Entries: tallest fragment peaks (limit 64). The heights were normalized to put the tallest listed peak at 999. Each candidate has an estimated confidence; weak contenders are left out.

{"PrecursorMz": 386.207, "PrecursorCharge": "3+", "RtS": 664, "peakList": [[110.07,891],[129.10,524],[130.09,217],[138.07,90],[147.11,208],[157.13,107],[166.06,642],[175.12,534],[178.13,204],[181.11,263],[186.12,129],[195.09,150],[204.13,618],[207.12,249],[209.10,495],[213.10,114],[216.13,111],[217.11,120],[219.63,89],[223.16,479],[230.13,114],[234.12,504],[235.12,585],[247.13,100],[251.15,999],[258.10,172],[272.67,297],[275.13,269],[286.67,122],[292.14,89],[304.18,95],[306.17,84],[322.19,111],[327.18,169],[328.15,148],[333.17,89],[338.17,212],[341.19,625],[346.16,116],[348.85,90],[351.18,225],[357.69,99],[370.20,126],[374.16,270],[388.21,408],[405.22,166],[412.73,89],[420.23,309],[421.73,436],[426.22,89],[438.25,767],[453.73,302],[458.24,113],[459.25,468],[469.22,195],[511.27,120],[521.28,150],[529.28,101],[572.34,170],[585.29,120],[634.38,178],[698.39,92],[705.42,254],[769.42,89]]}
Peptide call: LHHALM(+15.99)PHGK
Chance of being right: 99%
Other possibilities: none
Modified residues: oxidation on M6
Matched intensity: 65%
Backbone bonds with an ion: 8 of 9
Taxon: Homo sapiens
Precursor neutral mass: 1155.599 Da
Ions assigned: b2 = 251.15; immonium H = 110.07; y4 = 438.25; y3 = 341.19; y2 = 204.13; internal-PH = 235.12; y1-H2O = 129.10; internal-HA = 209.10; a2 = 223.16; b4 = 459.25; y8-CH4SO(2+) = 421.73; b3 = 388.21; y4-H2O = 420.23; y8(2+) = 453.73; internal-HH = 275.13; internal-HA-CO = 181.11; internal-PH-CO = 207.12; b6-H2O(2+) = 351.18; y1-NH3 = 130.09; y1 = 147.11; internal-HALM(+15.99) = 469.22; y5-CH4SO = 521.28; internal-HG = 195.09; y2-H2O = 186.12; b3-H2O = 370.20; b5(2+) = 286.67; internal-HHA = 346.16; b4(2+) = 230.13; internal-HAL = 322.19; internal-HH-CO = 247.13; internal-PHG = 292.14; y4(2+) = 219.63

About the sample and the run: Organism of origin: Homo sapiens. Sample conditions: clinical group: histologically normal; time: adult; material: colon; extract: SDS-PAGE gel protein fractionation; method: gel fractionation, LTQ Orbitrap Elite; fraction: 18. Fragmentation used: HCD.